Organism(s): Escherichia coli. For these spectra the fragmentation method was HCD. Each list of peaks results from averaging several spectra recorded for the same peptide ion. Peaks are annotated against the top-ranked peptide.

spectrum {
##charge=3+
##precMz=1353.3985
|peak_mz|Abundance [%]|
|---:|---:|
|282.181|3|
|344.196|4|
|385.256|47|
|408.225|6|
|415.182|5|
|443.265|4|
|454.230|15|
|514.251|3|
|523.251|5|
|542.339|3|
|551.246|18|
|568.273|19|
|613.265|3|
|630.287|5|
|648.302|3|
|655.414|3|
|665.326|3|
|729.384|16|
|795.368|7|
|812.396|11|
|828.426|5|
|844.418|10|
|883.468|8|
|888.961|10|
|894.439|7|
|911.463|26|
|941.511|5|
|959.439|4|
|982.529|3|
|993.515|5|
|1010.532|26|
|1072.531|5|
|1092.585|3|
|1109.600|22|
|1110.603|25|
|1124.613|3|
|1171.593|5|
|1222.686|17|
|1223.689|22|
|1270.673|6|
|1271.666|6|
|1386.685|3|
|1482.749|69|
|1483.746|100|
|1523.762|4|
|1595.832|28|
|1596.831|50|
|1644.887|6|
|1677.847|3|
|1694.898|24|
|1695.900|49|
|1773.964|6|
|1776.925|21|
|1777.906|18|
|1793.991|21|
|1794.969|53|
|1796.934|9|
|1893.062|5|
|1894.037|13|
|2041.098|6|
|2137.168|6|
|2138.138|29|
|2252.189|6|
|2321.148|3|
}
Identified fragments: 1523.762 (y13), 1776.925 (y16 +PGV), 888.961 (y16++), 415.182 (b4), 514.251 (b5 +V), 1644.887 (b17), 1171.593 (y10-NH3), 1271.666 (y11-H2O), 993.515 (y18-H2O++), 1777.906 (y16 iso1)
Rank 1: GEVEVPVIGGHSGVTILPLLSQVPGVSFTEQEVADLTKR (0.60)